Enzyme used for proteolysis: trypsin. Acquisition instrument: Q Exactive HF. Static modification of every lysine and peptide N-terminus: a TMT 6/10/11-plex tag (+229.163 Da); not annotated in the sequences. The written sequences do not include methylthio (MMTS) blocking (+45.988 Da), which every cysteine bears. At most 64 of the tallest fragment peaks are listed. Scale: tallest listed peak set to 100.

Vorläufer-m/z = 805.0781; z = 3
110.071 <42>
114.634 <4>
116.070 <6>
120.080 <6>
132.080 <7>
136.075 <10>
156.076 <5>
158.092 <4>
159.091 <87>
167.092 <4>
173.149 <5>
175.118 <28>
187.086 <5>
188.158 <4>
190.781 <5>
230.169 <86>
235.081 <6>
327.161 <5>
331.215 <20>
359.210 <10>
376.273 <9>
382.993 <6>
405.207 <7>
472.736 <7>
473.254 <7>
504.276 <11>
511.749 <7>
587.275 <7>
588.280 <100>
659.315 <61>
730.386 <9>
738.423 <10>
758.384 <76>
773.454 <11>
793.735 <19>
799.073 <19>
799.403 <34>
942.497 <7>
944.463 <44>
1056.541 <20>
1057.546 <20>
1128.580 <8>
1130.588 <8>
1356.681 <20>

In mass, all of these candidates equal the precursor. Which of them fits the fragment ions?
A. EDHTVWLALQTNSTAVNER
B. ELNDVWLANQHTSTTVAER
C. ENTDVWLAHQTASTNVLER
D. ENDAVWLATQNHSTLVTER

Candidate D, ENDAVWLATQNHSTLVTER. Matched ions (b and y): 2 for A, 2 for B, 3 for C and 14 for D.

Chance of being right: 99%
Assigned peaks: 588.280 [b3], 159.091 [imm W], 230.169 [whole tag], 758.384 [b5], 659.315 [b4], 944.463 [b6], 110.071 [imm H], 799.403 [prec-NH3+++], 175.118 [y1], 1057.546 [b7], 1056.541 [y9], 331.215 [a1], 1356.681 [y12], 799.073 [prec-H2O+++], 504.276 [y4], 359.210 [b1], 730.386 [a5], 1128.580 [b8], 473.254 [b2], 942.497 [y8], 405.207 [y3], 158.092 [y1-NH3]